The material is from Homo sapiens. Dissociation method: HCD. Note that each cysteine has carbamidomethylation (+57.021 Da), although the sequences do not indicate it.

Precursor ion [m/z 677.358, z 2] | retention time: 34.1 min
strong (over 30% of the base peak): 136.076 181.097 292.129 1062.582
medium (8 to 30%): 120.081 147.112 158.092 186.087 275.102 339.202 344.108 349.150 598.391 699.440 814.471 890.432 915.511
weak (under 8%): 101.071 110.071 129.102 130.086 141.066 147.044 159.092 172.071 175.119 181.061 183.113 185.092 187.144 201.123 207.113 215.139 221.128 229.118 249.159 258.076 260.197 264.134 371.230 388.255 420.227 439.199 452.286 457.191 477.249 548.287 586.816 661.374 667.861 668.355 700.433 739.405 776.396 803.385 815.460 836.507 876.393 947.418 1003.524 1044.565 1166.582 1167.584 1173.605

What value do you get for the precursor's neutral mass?
M = (m/z − 1.00728) × 2 = 1352.701 Da.

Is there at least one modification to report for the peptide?
No, none.

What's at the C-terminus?
Residue: lysine (K).

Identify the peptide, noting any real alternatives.
YQFTDTPLQIK [99%]

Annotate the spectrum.
147.112 y1; 260.197 y2; 388.255 y3; 598.391 y5; 699.440 y6; 814.471 y7; 915.511 y8; 1062.582 y9; 292.129 b2; 439.199 b3; 129.102 y1-18; 130.086 y1-17; 371.230 y3-17; 1044.565 y9-18; 1173.605 y10-17; 586.816 y10-18^2+; 275.102 b2-17; 264.134 a2; 668.355 prec-18^2+; 339.202 int PLQ; 452.286 int PLQI; 101.071 imm. Q; 120.081 imm. F; 136.076 imm. Y
Probable co-eluting peptide: NAYLNDLAGCIK, charge 2, m/z 676.34; its peaks: 186.087 b2; 349.150 b3; 420.227 y3; 477.249 y4; 548.287 y5; 661.374 y6; 776.396 y7; 1003.524 y9; 1166.582 y10